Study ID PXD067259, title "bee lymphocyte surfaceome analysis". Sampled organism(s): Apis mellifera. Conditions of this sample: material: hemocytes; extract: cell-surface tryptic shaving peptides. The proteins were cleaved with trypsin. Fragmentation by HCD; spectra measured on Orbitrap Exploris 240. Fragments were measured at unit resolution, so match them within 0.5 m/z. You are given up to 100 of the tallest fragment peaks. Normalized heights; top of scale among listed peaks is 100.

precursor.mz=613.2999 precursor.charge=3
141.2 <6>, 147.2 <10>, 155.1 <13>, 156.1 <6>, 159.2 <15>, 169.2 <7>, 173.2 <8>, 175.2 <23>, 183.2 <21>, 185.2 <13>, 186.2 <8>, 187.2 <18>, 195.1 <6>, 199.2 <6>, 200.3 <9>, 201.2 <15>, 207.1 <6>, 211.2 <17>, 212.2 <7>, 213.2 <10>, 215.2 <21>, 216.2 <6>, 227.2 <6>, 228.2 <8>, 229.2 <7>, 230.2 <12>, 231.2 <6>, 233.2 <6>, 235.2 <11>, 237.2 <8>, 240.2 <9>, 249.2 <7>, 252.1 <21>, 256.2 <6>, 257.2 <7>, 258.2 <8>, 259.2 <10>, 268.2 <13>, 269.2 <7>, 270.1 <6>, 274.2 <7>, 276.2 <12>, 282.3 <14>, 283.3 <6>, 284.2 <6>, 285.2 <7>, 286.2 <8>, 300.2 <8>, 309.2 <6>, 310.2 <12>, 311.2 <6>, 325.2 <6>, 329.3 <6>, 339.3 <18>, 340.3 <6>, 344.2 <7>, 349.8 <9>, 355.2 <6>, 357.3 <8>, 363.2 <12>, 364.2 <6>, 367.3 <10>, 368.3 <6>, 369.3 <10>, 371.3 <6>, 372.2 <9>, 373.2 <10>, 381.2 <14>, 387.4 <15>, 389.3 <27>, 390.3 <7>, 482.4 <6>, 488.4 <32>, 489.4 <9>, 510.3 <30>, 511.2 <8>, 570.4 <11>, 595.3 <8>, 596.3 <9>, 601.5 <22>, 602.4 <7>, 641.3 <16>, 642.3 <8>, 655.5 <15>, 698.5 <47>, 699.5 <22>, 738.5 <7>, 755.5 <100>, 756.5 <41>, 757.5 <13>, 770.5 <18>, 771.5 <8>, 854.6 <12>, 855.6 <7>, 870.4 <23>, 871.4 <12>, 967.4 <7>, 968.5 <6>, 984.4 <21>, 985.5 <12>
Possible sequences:
#1 HNEEMNDNVGPLVITR - high
PTMs: none
Chemical formula: C76H124N24O27S
Calculated monoisotopic mass: 1836.8788 Da
Intensity explained: 49%
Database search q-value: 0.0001
Protein's organism: Apis mellifera
Precursor neutral mass: 1836.878 Da
Residues the ladder does not order: H1-N2, N6-D7
Labelled peaks: 175.2 y1, 235.2 b2-NH3, 252.1 b2, 258.2 y2-H2O, 259.2 y2-NH3, 276.2 y2, 349.8 y6²⁺, 363.2 b3-H2O, 371.3 y3-H2O, 381.2 b3, 389.3 y3, 390.3 y3+i, 488.4 y4, 489.4 y4+i, 510.3 b4, 511.2 b4+i, 601.5 y5, 602.4 y5+i, 641.3 b5, 642.3 b5+i, 698.5 y6, 699.5 y6+i, 738.5 y7-NH3, 755.5 y7, 756.5 y7+i, 854.6 y8, 855.6 y8+i, 870.4 b7, 871.4 b7+i, 967.4 b8-NH3, 984.4 b8, 985.5 b8+i